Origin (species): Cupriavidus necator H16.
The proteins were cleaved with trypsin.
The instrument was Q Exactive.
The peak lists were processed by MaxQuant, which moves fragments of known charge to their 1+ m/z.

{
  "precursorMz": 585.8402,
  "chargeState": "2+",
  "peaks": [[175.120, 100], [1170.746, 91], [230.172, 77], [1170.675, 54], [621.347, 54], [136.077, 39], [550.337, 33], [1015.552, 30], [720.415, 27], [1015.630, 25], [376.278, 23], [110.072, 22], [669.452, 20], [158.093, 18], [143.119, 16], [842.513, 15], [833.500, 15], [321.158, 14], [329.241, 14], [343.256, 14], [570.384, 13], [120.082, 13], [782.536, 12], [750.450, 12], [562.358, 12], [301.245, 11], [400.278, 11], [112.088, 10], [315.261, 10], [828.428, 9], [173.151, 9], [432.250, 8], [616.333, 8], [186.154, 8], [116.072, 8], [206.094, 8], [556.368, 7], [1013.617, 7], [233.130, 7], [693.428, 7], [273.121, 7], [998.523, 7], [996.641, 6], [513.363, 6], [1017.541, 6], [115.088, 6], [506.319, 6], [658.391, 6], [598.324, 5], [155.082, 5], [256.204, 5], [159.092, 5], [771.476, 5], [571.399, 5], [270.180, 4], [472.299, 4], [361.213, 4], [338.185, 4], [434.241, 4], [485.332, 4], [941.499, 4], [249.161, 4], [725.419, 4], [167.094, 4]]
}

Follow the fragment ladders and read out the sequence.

The precursor m/z of 585.8402 at charge 2+ translates to a neutral mass of 1169.666 Da.

Reading the y ions from the C-terminus, with water plus a proton (19.018) as the start:
y1 175.120: +156.102 = R
y2 338.185: +163.065 = Y
y4 550.337: +212.152 = maybe L/I + V; order not shown
y6 828.428: +278.091 = maybe D + Y, or F + M, or M + M(+15.99); order not shown
Step from the last y ion to MH+: 342.25 = L/I with the terminal +229.16

Take a proton (1.007) as the start and read the b series from the N-terminus:
b1 343.256: +342.249 = L/I with the terminal +229.16
b2 506.319: +163.063 = Y
b3 621.347: +115.028 = D
b4 720.415: +99.068 = V
b5 833.500: +113.085 = L/I
Last b -> MH+ - H2O (whole peptide): 319.16 = maybe R + Y; order not shown

The peptide (tmt)-LYDVLYR is the match, with a theoretical mass of 1169.665 Da. The masses do not tell L from I, so that choice is not read from the ladders.

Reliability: 0.99
Fragment assignments: 175.120 -> y1+ +R; 338.185 -> y2+ +Y; 550.337 -> y4+ +VL; 828.428 -> y6+ +YD; 343.256 -> b1+ +(tmt)-L; 506.319 -> b2+ +Y; 621.347 -> b3+ +D; 720.415 -> b4+ +V; 833.500 -> b5+ +L; 158.093 -> y1-NH3+; 321.158 -> y2-NH3+; 434.241 -> y3-NH3+; 315.261 -> a1+; 1170.675 -> precursor+; 112.088 -> Imm-R-NH3; 136.077 -> Imm-Y; 230.172 -> cleaved tag